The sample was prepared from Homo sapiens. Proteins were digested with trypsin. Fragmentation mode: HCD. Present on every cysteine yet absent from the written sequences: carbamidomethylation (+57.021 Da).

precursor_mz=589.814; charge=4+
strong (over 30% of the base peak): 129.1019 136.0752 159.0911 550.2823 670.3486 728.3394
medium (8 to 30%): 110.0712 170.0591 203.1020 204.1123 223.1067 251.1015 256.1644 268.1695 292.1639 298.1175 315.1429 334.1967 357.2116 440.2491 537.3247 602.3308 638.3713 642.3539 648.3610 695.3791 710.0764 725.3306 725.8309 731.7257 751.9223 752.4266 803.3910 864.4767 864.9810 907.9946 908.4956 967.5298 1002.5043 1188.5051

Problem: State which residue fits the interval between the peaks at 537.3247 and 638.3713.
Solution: Observed difference: 101.0466. Matching residue: threonine (T). Residue mass: 101.0477.

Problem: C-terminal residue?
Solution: K, that is, lysine.

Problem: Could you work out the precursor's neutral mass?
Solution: Evaluating 4 × (m/z − 1.00728) gives 2355.227 Da.

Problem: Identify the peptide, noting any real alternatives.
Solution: YSYKSPQLSVHVTDLTHRPK - 0.99

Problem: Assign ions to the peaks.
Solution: 110.07: immonium H; 129.10: y1-H2O; 136.08: immonium Y; 223.11: a2; 251.10: b2; 537.32: y4; 602.33: y10++; 638.37: y5; 648.36: y17+++; 695.38: y12++; 731.73: y19+++; 751.92: y13++; 752.43: y13++ isotope; 803.39: b14++; 864.48: y15++; 864.98: y15++ isotope; 907.99: y16++; 908.50: y16++ isotope; 967.53: y8

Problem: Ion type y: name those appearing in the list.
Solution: y4, y5, y8, y10, y12, y13, y15, y16, y17 and y19.

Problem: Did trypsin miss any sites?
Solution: n = 1; after K4.

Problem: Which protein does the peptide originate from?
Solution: Myeloid cell surface antigen CD33 (CD33, P20138), residues 127 to 146.

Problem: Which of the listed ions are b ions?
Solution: b2 and b14.